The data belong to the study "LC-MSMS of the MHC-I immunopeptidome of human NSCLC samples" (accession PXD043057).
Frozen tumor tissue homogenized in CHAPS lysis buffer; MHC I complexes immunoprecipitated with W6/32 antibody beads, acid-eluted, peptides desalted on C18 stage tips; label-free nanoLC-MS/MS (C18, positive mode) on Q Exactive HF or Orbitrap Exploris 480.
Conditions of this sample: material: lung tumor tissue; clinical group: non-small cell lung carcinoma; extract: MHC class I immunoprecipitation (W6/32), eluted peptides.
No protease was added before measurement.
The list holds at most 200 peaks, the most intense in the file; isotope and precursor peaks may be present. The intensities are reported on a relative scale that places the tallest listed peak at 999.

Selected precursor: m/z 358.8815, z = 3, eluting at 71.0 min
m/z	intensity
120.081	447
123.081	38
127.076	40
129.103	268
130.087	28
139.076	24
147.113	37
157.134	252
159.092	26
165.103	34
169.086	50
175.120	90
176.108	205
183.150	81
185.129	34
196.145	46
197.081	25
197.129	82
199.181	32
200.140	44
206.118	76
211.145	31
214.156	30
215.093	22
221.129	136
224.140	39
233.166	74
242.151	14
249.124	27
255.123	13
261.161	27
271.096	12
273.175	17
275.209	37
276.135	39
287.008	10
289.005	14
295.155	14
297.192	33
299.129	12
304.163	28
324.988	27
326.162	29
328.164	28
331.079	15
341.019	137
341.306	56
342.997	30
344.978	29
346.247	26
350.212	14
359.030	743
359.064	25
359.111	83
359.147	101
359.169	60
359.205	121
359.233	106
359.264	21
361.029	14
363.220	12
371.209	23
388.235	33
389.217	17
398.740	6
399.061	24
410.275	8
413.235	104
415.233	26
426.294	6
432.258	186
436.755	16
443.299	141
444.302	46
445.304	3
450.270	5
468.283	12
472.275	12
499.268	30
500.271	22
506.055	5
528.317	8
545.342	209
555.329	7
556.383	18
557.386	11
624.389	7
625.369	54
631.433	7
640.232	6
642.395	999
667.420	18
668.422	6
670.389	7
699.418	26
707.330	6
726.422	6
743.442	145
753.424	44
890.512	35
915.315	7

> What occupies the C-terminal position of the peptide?
R, that is, arginine.

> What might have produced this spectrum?
ALFTPLKER
Confidence in the match: firm, 99%

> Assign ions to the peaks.
642.40 -> y5; 120.08 -> immonium F; 157.13 -> a2; 545.34 -> y4; 432.26 -> y3; 743.44 -> y6; 221.13 -> FT-CO internal; 175.12 -> y1; 183.15 -> PL-CO internal; 233.17 -> LF-CO internal; 625.37 -> b6-H2O; 890.51 -> y7; 185.13 -> b2; 211.15 -> PL internal; 304.16 -> y2; 249.12 -> FT internal; 261.16 -> LF internal; 415.23 -> b4-H2O; 273.18 -> y4++; 436.76 -> y7-H2O++; 363.22 -> y6-H2O++; 468.28 -> PLKE internal; 528.32 -> y4-NH3; 624.39 -> y5-H2O; 726.42 -> y6-NH3
Probable second peptide in the scan: QLFQLPAKK, 3+, precursor 358.22. Ions: 147.11 -> y1; 242.15 -> b2; 275.21 -> y2; 346.25 -> y3; 389.22 -> b3; 443.30 -> y4; 556.38 -> y5